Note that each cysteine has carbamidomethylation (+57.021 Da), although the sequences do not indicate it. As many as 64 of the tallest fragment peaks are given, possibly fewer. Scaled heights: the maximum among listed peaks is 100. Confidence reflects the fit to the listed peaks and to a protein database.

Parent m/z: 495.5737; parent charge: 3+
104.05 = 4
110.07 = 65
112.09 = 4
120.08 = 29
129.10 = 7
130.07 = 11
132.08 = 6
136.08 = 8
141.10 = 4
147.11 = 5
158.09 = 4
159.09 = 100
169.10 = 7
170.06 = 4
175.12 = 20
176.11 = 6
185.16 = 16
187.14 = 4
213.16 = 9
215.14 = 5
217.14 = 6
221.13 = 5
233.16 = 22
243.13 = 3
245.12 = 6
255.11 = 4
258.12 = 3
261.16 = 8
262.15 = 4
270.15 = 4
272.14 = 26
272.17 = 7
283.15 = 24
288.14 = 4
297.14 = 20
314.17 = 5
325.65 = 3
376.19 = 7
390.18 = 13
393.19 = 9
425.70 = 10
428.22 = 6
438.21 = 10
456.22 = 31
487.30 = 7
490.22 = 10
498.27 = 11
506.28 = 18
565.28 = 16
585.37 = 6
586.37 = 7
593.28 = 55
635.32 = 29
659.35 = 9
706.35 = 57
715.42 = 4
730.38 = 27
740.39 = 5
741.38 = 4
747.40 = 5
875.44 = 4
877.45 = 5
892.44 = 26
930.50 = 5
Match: RDPSHWAELMSR (prob. 0.99)
Elemental formula: C63H97N21O19S
Monoisotopic mass: 1483.6990 Da
Explained intensity: 65%
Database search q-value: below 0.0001
Species: Myxococcus xanthus
Peak annotations:
159.09: Imm-W
110.07: Imm-H
706.35: y6
593.28: b5
456.22: b4
635.32: y5
272.14: b2
892.44: y7
175.12: y1
297.14: b5++
506.28: y4
565.28: a5
390.18: b6++
425.70: b7++
490.22: b8++
438.21: b4-H2O
393.19: y3
428.22: a4
245.12: y2-NH3
314.17: internal AEL
215.14: internal EL-CO
262.15: y2
255.11: b2-NH3
158.09: y1-NH3
104.05: Imm-M
288.14: b5-H2O++
112.09: Imm-R-NH3
258.12: internal WA
243.13: internal EL

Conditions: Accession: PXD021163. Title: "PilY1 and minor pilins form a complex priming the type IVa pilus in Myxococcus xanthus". The sample derives from Myxococcus xanthus DK 1622. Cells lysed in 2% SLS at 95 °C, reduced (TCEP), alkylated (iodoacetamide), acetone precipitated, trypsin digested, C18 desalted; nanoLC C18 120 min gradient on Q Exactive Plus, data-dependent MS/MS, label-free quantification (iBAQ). Proteins were subjected to digestion with trypsin.